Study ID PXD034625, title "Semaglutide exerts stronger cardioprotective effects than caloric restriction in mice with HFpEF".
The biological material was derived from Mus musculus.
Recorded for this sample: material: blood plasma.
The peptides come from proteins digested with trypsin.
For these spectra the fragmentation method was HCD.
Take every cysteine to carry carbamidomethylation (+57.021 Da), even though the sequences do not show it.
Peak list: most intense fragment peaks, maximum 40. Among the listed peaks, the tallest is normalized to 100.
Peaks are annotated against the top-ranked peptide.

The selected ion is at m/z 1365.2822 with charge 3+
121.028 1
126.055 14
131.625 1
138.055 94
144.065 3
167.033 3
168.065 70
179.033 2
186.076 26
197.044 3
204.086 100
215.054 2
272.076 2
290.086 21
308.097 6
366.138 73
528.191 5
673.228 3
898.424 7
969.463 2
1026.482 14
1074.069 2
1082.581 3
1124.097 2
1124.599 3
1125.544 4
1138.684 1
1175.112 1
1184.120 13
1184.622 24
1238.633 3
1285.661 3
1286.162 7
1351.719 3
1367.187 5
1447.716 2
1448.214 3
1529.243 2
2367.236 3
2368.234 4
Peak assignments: y8 898.42; y9 +A 969.46; y10 +G 1026.48; y11 +V 1125.54; y12 +L 1238.63; y13 +L 1351.72; b11 1138.68; HexNAc fragment oxonium 138.06; HexNAc fragment oxonium 144.07; HexNAc-2H2O oxonium 168.07; HexNAc-H2O oxonium 186.08; HexNAc oxonium 204.09; NeuGc-H2O oxonium 290.09; NeuGc oxonium 308.10; HexHexNAc oxonium 366.14; Hex2HexNAc oxonium 528.19; Y0++ 1082.58; Y1++ 1184.12; Y2++ 1285.66; Y4++ 1447.72; Y1 2367.24; Y1++ 13C 1184.62; Y2++ 13C 1286.16; Y4++ 13C 1448.21; Y1 13C 2368.23
ID: VN[Glycan:HexNAc4Hex5NeuGc1]GTLTQVLLVGAPTHDDVSK (prob. 90%)
Monoisotopic mass: 4092.8255 Da | Share of listed intensity explained: 92% | Neutral mass: 4092.825 Da